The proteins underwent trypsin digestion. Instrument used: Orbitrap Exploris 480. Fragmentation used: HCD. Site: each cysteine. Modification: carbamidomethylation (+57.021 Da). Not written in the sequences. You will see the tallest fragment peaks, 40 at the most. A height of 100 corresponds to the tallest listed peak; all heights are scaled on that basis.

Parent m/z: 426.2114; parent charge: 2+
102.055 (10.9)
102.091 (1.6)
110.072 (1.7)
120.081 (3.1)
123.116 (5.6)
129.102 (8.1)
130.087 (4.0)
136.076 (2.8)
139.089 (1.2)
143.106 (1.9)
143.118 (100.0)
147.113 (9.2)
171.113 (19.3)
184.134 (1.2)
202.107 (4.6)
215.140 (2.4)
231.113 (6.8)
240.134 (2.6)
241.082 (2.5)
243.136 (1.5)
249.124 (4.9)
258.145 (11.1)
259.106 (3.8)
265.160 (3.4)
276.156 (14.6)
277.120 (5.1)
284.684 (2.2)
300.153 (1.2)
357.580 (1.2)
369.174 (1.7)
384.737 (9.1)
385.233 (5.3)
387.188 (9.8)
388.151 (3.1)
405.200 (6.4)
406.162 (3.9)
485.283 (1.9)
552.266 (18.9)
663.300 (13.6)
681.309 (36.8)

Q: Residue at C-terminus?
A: K, that is, lysine.

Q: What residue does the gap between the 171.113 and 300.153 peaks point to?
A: That is a gap of 129.040, so it matches glutamate (E) (residue mass 129.043).

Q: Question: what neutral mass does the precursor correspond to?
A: 850.408 Da, obtained as 2 × (m/z − 1.00728).

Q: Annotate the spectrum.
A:
143.118 a(2)
681.309 y(5)
171.113 b(2)
552.266 y(4)
276.156 y(2)
663.300 y(5)-H2O
258.145 y(2)-H2O
102.055 immonium E
387.188 y(3)-H2O
147.113 y(1)
129.102 y(1)-H2O
405.200 y(3)
277.120 EF internal
249.124 EF-CO internal
130.087 y(1)-NH3
406.162 EFE internal
259.106 EF-H2O internal
388.151 EFE-H2O internal
120.081 immonium F
300.153 b(3)

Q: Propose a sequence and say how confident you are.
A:
  GLEFEEK	firm

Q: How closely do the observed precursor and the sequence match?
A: theoretical_mz=426.2109; error=+1.2 ppm.

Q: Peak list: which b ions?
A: b2 and b3.

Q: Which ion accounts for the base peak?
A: The peak at m/z 143.118 belongs to a(2), i.e. the first 2 residues (GL), charge 1+, minus CO.

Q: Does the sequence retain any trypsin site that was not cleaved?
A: None were missed.